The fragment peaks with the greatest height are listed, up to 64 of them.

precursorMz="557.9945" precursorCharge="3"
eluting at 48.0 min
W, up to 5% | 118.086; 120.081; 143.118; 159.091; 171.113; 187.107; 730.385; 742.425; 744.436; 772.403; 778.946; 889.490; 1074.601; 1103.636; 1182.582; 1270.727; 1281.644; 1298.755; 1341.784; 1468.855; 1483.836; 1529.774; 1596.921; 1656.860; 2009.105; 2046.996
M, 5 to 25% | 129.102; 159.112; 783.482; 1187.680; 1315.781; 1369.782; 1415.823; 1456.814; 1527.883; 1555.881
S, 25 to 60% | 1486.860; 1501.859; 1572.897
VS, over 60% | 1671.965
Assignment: VAWKISGFPKNRVIG (prob. 0.99)
Calculated mass: 1670.9620 Da
Error: -0.2 ppm
Matched intensity: 69%
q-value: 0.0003
Observed mass: 1670.962 Da
Residues whose order the peaks leave open: S6-G7, P9-V13
Identified fragments: imm F = 120.081 | a2 = 143.118 | imm W = 159.091 | b2 = 171.113 | b7 = 742.425 | y7 = 783.482 | b8 = 889.490 | y10 = 1074.601 | y11 = 1187.680 | y12-17 = 1298.755 | y12 = 1315.781 | b13 = 1483.836 | y13 = 1501.859 | y14-17 = 1555.881 | y14 = 1572.897 | b14 = 1596.921 | prec = 1671.965

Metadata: Origin (species): Bos taurus. No digest: the peptides were measured without adding a protease.